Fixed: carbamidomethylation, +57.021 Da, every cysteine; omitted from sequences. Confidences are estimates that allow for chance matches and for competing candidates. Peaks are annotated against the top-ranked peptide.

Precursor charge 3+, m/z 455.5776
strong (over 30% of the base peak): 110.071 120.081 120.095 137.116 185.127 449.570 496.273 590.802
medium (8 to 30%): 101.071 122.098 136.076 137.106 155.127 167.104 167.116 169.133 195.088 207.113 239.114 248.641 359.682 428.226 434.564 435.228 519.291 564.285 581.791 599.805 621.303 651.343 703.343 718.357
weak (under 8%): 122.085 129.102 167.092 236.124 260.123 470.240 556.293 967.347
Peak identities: 101.071 immonium Q; 120.081 immonium F; 167.116 y1-H2O; 185.127 y1; 248.641 y4^2; 435.228 b7^2; 449.570 precursor-H2O^3; 470.240 b4-H2O; 496.273 y4; 556.293 y9^2; 581.791 b10-H2O^2; 590.802 b10^2; 599.805 y10^2; 703.343 b6
Proposed sequence: R(+10.01)SFSSQR(+10.01)PVDR(+10.01)
Confidence: 99%
Modified residues: a heavy SILAC label on R1, a heavy SILAC label on R7 and a heavy SILAC label on R11; Calculated monoisotopic mass: 1363.7099 Da; Mass error: +0.8 ppm; Intensity explained: 48%; Bonds covered: 5 of 10; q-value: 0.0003; Source protein: Protein PRRC2C (PRRC2C, Q9Y520); Measured neutral mass: 1363.711 Da; Order taken from the database: F3-Q6, P8-D10

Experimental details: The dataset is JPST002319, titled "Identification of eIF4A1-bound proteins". Origin (species): Homo sapiens. Sample details: strain: HEK293; material: cells; extract: streptavidin pulldown; silac mix: light naive cells vs heavy SBP-tagged eIF4A1-expressing cells. The protease used was trypsin. Measurements were performed with Q Exactive as the instrument.